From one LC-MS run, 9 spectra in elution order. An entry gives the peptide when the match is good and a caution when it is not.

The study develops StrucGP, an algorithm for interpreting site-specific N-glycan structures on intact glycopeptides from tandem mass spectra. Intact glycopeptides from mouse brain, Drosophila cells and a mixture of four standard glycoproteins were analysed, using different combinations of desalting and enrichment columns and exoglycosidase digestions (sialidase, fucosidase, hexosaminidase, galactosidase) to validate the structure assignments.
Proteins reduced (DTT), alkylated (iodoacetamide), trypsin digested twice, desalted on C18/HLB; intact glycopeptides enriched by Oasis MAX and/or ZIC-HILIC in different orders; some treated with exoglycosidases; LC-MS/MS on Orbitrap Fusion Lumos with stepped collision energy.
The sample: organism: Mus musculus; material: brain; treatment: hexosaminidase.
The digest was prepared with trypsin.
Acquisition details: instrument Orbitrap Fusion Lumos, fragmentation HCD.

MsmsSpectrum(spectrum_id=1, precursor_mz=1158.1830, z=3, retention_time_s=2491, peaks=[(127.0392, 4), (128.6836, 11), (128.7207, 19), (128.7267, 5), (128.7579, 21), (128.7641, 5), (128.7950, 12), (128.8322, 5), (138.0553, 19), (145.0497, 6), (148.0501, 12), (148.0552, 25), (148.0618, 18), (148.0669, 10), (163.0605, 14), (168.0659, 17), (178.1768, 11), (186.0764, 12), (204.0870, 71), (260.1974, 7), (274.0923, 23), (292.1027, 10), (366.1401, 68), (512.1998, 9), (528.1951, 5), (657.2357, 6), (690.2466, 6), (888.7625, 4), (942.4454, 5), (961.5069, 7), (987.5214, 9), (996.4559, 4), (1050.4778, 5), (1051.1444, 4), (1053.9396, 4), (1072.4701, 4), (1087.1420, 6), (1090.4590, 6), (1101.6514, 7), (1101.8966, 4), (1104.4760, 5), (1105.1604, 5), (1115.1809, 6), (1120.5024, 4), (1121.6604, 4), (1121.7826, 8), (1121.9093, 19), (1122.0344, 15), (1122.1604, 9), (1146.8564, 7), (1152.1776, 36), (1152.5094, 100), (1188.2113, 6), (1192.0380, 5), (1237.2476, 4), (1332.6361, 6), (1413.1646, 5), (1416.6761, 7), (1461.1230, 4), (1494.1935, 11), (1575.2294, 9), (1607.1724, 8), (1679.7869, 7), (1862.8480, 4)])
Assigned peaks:
260.1974: y2
1192.0380: y23²⁺
1072.4701: y30³⁺
1090.4590: b9
1607.1724: b30²⁺
1152.1776: parent-H2O³⁺
1152.5094: parent-NH3³⁺
Peptide candidates: {"EQHQHSDLDSNQTHSAGTMTSSSSTTNIDDLK": 0.60}

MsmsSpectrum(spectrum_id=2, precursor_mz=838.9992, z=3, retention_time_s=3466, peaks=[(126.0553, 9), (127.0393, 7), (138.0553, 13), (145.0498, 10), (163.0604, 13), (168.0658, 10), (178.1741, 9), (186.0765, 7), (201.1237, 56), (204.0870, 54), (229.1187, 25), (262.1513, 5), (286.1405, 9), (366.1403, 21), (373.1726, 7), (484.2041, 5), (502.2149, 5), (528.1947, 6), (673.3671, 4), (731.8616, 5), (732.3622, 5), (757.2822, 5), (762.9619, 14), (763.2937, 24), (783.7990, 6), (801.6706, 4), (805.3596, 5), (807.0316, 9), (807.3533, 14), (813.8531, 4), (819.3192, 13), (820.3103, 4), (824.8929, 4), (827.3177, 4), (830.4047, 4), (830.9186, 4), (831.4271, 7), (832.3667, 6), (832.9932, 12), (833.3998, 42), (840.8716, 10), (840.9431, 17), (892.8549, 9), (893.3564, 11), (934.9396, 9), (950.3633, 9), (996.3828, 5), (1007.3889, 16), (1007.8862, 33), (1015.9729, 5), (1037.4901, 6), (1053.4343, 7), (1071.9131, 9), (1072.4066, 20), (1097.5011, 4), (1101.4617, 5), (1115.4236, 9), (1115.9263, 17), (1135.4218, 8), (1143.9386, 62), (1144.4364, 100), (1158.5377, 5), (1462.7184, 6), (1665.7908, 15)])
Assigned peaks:
262.1513: y2
783.7990: y13²⁺
819.3192: y14²⁺
892.8549: y15²⁺
950.3633: y16²⁺
1007.3889: y17²⁺
1071.9131: y18²⁺
1115.4236: y19²⁺
1143.9386: y20²⁺
762.9619: y20³⁺
229.1187: b2
286.1405: b3
373.1726: b4
502.2149: b5
1135.4218: y20-NH3²⁺
484.2041: b5-H2O
201.1237: a2
832.9932: parent-H2O³⁺
763.2937: y20³⁺ iso1
893.3564: y15²⁺ iso1
1007.8862: y17²⁺ iso1
1072.4066: y18²⁺ iso1
1115.9263: y19²⁺ iso1
1144.4364: y20²⁺ iso1
Peptide candidates: {"DIGSENDFADDEHSTFEDNDSR": 0.90}
Theoretical neutral mass: 2513.9691 Da
Bonds covered: 9 of 21
Order not shown by the fragments: D1-I2, D10-D20, S21-R22

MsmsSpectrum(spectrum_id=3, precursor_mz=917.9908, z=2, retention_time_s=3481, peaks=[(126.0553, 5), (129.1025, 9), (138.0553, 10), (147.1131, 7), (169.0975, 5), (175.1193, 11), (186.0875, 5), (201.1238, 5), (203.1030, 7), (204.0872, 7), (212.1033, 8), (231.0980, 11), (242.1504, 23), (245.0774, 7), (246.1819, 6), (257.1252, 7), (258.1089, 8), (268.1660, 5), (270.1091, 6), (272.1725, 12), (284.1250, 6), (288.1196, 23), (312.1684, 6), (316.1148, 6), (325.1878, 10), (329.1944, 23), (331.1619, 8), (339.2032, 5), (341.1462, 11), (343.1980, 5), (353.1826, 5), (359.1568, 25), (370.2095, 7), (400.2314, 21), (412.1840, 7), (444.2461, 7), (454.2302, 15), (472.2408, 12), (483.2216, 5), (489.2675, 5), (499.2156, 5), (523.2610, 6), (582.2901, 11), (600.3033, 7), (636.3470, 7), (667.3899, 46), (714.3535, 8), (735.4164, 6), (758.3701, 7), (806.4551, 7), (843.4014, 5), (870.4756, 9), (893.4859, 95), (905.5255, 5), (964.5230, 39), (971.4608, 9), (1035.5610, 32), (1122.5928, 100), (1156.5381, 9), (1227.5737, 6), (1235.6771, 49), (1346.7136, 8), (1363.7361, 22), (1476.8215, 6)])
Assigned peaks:
175.1193: y1
329.1944: y3
400.2314: y4
667.3899: y7
893.4859: y9
964.5230: y10
1035.5610: y11
1122.5928: y12
1235.6771: y13
1363.7361: y14
1476.8215: y15
231.0980: b2
288.1196: b3
359.1568: b4
472.2408: b5
600.3033: b6
312.1684: y3-NH3
1346.7136: y14-NH3
270.1091: b3-H2O
341.1462: b4-H2O
454.2302: b5-H2O
582.2901: b6-H2O
203.1030: a2
331.1619: a4
444.2461: a5
169.0975: internal-AP
201.1238: internal-IS
242.1504: internal-LQ
258.1089: internal-EGA
268.1660: internal-PAV
325.1878: internal-VAPG
339.2032: internal-PAVA
343.1980: internal-ISAA
370.2095: internal-GALQ
Peptide candidates: {"TEGALQISAAPEPAVAPGR": 0.99}
Theoretical neutral mass: 1833.9585 Da
Bonds covered: 13 of 18
Protein match: SH3 and multiple ankyrin repeat domains protein 2 (Shank2, Q80Z38)
Order not shown by the fragments: T1-E2, P11-E12, P13-V15, P17-G18
Apparently also in the isolation window: DEAAAAAGGEGAAAPGEQAGGAGAEGAAGGEPR (3+, m/z 917.75): b2 245.0774, y2 272.1725, b3 316.1148, y8 714.3535, y9 843.4014, y11 971.4608, y14 1156.5381, y15 1227.5737

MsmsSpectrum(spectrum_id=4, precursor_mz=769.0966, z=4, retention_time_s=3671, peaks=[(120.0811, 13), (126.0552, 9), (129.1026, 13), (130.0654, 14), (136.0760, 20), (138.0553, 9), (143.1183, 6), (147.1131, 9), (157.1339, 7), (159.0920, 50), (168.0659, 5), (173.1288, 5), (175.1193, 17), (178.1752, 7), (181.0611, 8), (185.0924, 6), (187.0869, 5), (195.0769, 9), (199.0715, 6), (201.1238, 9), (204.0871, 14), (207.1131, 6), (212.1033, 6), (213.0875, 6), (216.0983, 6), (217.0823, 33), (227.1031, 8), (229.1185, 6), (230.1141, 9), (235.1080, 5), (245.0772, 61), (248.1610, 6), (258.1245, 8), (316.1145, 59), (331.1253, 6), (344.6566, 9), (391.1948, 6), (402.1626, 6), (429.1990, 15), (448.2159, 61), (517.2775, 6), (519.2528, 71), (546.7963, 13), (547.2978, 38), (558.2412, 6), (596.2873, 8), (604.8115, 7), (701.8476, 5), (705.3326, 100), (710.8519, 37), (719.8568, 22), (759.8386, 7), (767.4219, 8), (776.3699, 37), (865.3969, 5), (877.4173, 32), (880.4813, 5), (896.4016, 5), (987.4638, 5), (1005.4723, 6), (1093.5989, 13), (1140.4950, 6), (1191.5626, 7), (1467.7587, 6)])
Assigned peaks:
175.1193: y1
391.1948: y3
448.2159: y4
519.2528: y5
705.3326: y6
776.3699: y7
877.4173: y8
1005.4723: y9
245.0772: b2
316.1145: b3
429.1990: b4
558.2412: b5
216.0983: y4-NH3²⁺
344.6566: y6-NH3²⁺
987.4638: y9-H2O
1140.4950: b21-H2O²⁺
217.0823: a2
173.1288: internal-IS-CO
201.1238: internal-IS
207.1131: internal-SF-CO
212.1033: internal-QT-H2O
230.1141: internal-QT
235.1080: internal-SF
258.1245: internal-AW
120.0811: immonium F
159.0920: immonium W
Peptide candidates: {"DEALEDEDSKKDDGISFSSQTAWAGSER": 0.90}
Theoretical neutral mass: 3072.3432 Da
Bonds covered: 12 of 27
Protein match: Eukaryotic translation initiation factor 2 subunit 2 (Eif2s2, Q99L45)
Order not shown by the fragments: D1-E2, D6-S19, S26-E27

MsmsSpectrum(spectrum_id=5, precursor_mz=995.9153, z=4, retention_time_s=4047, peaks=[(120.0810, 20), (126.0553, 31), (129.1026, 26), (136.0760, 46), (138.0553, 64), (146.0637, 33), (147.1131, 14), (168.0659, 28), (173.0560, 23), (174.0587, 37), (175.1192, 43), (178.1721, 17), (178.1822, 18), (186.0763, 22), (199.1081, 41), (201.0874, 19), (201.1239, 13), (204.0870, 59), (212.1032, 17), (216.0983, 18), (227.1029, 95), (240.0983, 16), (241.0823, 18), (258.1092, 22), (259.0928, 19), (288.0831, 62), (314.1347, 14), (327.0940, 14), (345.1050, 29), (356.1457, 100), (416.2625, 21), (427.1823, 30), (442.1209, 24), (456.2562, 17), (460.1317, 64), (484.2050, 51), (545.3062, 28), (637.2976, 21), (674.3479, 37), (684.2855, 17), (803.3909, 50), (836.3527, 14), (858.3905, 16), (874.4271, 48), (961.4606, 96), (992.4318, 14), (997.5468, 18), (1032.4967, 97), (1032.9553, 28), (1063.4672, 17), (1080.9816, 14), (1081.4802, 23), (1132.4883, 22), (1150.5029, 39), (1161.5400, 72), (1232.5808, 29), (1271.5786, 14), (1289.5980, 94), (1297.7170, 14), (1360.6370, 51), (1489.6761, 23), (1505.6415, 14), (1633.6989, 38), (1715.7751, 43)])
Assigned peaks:
175.1192: y1
416.2625: y3
545.3062: y4
674.3479: y5
803.3909: y6
874.4271: y7
961.4606: y8
1032.4967: y9
1161.5400: y10
1232.5808: y11
1289.5980: y12
1360.6370: y13
1489.6761: y14
1715.7751: y16
858.3905: y16²⁺
174.0587: b1
1271.5786: y12-H2O
146.0637: a1
240.0983: internal-EAG-H2O
258.1092: internal-EAG
288.0831: internal-DGD
314.1347: internal-PES
345.1050: internal-DGDG
356.1457: internal-PEE
427.1823: internal-PEEA
484.2050: internal-PEEQ
637.2976: internal-PESVSH
Peptide candidates: {"[Acetyl]-MDGDGDPESVSHPEEASPEEQPEEAGAEASAEEEQLR": 0.90}
Theoretical neutral mass: 3979.6298 Da
Bonds covered: 15 of 36
Protein match: F-box only protein 2 (Fbxo2, Q80UW2)
Order not shown by the fragments: D2-Q21, P22-E23, Q35-L36

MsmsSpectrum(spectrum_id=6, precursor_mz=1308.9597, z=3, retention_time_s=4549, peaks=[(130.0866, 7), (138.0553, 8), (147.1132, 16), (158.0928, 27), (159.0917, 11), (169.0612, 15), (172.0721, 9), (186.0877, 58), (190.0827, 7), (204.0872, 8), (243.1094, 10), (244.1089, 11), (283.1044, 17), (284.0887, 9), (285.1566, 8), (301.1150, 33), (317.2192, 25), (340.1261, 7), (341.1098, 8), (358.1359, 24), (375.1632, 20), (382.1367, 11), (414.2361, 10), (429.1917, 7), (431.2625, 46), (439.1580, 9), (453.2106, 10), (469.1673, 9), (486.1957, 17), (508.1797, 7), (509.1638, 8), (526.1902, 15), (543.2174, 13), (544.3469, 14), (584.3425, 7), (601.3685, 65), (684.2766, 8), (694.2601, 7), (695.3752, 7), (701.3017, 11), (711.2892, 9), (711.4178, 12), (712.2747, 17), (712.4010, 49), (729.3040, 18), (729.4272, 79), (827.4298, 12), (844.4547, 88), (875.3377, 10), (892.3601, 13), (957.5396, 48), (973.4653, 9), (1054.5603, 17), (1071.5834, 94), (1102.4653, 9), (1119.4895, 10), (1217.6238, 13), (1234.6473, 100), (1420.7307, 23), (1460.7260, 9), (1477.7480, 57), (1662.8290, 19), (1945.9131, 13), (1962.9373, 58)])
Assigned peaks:
147.1132: y1
1420.7307: y24²⁺
1477.7480: y25²⁺
130.0866: y1-NH3
1962.9373: parent²⁺
Peptide candidates: {"[Gln->pyro-Glu]-QLQQSDC[Carbamidomethyl]QNSLMKRVFDTYM[Oxidation]LFFQVNQSASALK": 0.35, "[Gln->pyro-Glu]-QLQQSDC[Carbamidomethyl]QNSLM[Oxidation]KRVFDTYMLFFQVNQSASALK": 0.25, "DGYISHRELGDC[Carbamidomethyl]M[Oxidation]RTLGYMPTEMELLEVSQHIK": 0.15}

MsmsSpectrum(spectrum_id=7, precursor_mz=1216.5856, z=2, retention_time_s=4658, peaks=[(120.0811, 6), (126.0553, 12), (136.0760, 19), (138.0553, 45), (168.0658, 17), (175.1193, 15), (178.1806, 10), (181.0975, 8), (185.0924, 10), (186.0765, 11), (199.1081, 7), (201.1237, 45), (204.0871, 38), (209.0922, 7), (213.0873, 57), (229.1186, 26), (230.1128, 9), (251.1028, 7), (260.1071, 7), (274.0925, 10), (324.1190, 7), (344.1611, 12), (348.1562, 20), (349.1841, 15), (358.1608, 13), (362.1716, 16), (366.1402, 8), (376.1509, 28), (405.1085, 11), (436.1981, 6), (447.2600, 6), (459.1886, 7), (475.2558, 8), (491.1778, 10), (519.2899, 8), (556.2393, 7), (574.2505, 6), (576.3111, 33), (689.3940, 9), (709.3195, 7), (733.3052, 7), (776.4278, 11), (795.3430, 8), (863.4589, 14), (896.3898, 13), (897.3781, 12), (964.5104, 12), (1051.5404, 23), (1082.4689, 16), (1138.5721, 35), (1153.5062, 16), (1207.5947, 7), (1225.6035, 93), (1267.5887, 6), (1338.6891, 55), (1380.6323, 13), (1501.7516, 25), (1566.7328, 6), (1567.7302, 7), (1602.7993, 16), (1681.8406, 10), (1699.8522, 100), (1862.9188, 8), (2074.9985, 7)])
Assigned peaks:
175.1193: y1
349.1841: y3
519.2899: y5
576.3111: y6
689.3940: y7
776.4278: y8
863.4589: y9
964.5104: y10
1051.5404: y11
1138.5721: y12
1225.6035: y13
1338.6891: y14
1501.7516: y15
1602.7993: y16
1699.8522: y17
1862.9188: y18
2074.9985: y20
229.1186: b2
358.1608: b3
733.3052: b6
1681.8406: y17-H2O
201.1237: a2
181.0975: internal-PT-H2O
185.0924: internal-PD-CO
199.1081: internal-PT
213.0873: internal-PD
344.1611: internal-YPT-H2O
362.1716: internal-YPT
376.1509: internal-PDY
475.2558: internal-PTYL
574.2505: internal-PDYPT
136.0760: immonium Y
Peptide candidates: {"DLEPDYPTYLSSSTSSIGGISSR": 0.99}
Theoretical neutral mass: 2431.1391 Da
Bonds covered: 18 of 22
Protein match: Protein piccolo (Pclo, Q9QYX7)
Order not shown by the fragments: D1-L2, P4-D5, G19-I20

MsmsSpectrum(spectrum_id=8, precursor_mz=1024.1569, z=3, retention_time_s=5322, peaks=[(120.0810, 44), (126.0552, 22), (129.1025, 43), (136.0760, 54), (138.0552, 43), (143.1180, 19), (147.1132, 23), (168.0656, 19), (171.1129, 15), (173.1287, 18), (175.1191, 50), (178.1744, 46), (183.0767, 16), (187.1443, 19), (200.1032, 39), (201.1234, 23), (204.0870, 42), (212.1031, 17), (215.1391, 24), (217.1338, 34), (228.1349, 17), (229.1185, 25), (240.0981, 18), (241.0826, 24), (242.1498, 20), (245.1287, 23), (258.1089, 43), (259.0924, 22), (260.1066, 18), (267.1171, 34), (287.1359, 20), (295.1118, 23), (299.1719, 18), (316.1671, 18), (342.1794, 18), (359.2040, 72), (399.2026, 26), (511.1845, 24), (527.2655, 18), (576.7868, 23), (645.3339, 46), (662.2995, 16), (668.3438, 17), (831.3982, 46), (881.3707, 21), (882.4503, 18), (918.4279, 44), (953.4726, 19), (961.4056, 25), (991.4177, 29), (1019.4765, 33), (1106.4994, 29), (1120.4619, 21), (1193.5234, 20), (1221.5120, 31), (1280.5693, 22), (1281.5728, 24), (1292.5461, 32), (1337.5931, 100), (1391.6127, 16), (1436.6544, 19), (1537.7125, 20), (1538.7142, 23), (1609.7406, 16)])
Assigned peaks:
147.1132: y1
662.2995: y6
991.4177: y9
1120.4619: y10
1221.5120: y11
1292.5461: y12
1391.6127: y13
200.1032: b2
287.1359: b3
953.4726: b10
129.1025: y1-H2O
201.1234: y2-NH3
183.0767: b2-NH3
Peptide candidates: {"AQSAQEPAVAQAVVEEAVATEAEEEEEGAK": 0.90}
Theoretical neutral mass: 3069.4262 Da
Bonds covered: 10 of 29
Protein match: IQ motif and SEC7 domain-containing protein 3 (Iqsec3, Q3TES0)
Order not shown by the fragments: A1-Q2, A4-A10, Q11-A17, A22-E24, E25-A29
Apparently also in the isolation window: MYTDIQEPMLNAAQEQFGGNPFATVGSSSTSGEGTQPSR (4+, m/z 1023.47): y1 175.1191, b2 295.1118, y3 359.2040, b4 511.1845, y6 645.3339, y8 831.3982, b7 881.3707, y9 918.4279, y10 1019.4765, y13 1280.5693, y14 1337.5931, y15 1436.6544, y16 1537.7125

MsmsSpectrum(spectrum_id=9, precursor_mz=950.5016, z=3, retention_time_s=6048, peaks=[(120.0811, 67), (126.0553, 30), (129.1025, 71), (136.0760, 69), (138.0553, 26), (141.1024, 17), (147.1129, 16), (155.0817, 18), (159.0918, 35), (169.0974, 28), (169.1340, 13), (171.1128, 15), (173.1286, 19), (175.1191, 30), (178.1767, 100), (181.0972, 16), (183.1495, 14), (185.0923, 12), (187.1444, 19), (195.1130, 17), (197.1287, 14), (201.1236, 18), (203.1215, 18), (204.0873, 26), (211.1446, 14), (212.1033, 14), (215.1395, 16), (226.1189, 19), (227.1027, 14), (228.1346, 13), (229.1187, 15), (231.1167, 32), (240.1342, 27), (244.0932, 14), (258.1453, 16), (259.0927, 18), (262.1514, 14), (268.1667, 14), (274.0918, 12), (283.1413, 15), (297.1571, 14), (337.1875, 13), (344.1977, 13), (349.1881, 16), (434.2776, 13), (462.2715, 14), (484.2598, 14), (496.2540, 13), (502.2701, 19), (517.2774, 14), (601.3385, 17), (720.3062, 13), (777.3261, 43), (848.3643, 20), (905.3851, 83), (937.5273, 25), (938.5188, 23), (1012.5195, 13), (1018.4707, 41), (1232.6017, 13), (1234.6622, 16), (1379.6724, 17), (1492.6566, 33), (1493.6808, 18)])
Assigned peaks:
147.1129: y1
720.3062: y6
777.3261: y7
848.3643: y8
905.3851: y9
1018.4707: y10
1232.6017: y12
1379.6724: y13
231.1167: b2
502.2701: b5
601.3385: b6
129.1025: y1-H2O
258.1453: y2-H2O
484.2598: b5-H2O
203.1215: a2
228.1346: internal-AVG
244.0932: internal-GGE
120.0811: immonium F
Peptide candidates: {"MVVTAVGVNSQTGIIFTLLGAGGEEEEK": 0.90}
Theoretical neutral mass: 2848.4528 Da
Bonds covered: 11 of 27
Order not shown by the fragments: M1-V2, V3-A5, G7-I15, T17-L18, G23-E27